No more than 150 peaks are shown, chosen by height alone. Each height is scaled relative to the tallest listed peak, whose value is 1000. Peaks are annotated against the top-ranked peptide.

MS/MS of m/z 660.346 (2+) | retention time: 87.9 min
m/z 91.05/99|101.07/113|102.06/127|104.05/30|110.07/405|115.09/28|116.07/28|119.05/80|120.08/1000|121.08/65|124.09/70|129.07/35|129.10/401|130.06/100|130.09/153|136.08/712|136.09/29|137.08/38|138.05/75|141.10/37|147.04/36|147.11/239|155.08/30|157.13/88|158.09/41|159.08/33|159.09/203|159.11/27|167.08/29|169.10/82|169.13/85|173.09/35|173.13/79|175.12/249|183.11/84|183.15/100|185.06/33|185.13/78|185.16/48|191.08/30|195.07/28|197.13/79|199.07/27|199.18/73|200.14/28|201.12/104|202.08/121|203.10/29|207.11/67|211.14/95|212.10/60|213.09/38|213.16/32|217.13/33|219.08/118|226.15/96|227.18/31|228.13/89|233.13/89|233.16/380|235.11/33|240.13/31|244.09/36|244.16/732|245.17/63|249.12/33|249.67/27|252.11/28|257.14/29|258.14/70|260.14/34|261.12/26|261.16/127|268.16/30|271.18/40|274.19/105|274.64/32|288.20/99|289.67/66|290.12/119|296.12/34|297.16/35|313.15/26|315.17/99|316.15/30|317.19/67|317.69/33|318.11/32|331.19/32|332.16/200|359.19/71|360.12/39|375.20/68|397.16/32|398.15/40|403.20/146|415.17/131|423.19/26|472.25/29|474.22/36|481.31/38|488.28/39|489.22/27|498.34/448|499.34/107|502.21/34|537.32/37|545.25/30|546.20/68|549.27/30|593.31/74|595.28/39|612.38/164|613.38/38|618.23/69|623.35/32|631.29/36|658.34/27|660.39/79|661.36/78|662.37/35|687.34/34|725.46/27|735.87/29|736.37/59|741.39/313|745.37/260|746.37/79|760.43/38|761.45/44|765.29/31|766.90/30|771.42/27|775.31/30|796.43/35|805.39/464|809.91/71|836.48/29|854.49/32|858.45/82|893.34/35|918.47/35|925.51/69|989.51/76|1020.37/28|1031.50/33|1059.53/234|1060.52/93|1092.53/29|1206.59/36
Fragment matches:
* 120.08 = imm(F)
* 244.16 = y2
* 129.10 = y1-H2O
* 233.16 = a2
* 745.37 = y7
* 147.11 = y1
* 1059.53 = y10
* 130.09 = y1-NH3
* 261.16 = b2
* 315.17 = int SNL
* 226.15 = y2-H2O
* 858.45 = y8
* 746.37 = y7 isotope
* 359.19 = y3
* 121.08 = imm(F) isotope
* 245.17 = y2 isotope
* 474.22 = y4
* 1206.59 = y11
* 297.16 = int SNL-H2O
* 545.25 = y5
* 658.34 = y6
Hits:
* LFSNLSLADDPK, probability 99%
Mods: none
Chemical formula: C59H94N14O20
Bond coverage: 10 of 11
Source protein: Glutamate carboxypeptidase 2 (MEDL_12148, A0A8S3QRK2)
Protein positions: 43-54
Measured neutral mass: 1318.677 Da
Stretches of unproven order: S3-N4
Probable second peptide in the scan: YNHFNDGGDFGC[+57.0215]REDQINPLLR/4 at m/z 660.05, with y1 175.12, y2 288.20, b3 415.17, y4 498.34, y5 612.38, y6 725.46

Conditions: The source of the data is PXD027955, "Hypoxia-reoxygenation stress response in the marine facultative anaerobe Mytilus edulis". The sample was sourced from Mytilus edulis. Conditions of this sample: material: digestive gland mitochondria; extract: phosphoprotein enrichment; treatment: hypoxia-reoxygenation (10 min anoxia, 15 min reoxygenation). The proteins were cleaved with trypsin. Spectra were acquired on Q Exactive.